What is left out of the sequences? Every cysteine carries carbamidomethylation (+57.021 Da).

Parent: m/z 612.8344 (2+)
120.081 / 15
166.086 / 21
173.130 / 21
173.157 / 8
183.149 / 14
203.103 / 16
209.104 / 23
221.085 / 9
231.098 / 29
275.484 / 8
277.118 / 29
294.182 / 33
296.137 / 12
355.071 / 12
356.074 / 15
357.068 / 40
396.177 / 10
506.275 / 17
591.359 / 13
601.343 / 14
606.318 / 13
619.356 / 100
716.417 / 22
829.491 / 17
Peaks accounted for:
166.09 → y1 +F
396.18 → y3 +TE
606.32 → y5 +PI
209.10 → b2 +HA
296.14 → b3 +S
506.28 → b5 +PI
619.36 → b6 +L
716.42 → b7 +P
829.49 → b8 +I
277.12 → y2-H2O
601.34 → b6-H2O
203.10 → int(TE-CO)
231.10 → int(TE)
120.08 → Imm-F
Best candidate: HASPILPITEF 0.99
Molecular formula: C58H89N13O16
Theoretical neutral mass: 1223.6550 Da
Precursor error: -0.6 ppm
Share of listed intensity explained: 66%
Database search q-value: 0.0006
Termini: one end was not made by the enzyme
Residues the ladder does not order: H1-A2, P4-I5, T9-E10

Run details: Origin (species): Homo sapiens. Conditions of this sample: strain: HEK293T; material: cell lysate immunoprecipitate; genotype: overexpression of tagged ZMYND8, ubiquitin and SPOP. Peptides were produced with trypsin as the protease. MS instrument: LTQ Orbitrap Elite. Note that fragments of known charge are reported as if singly charged.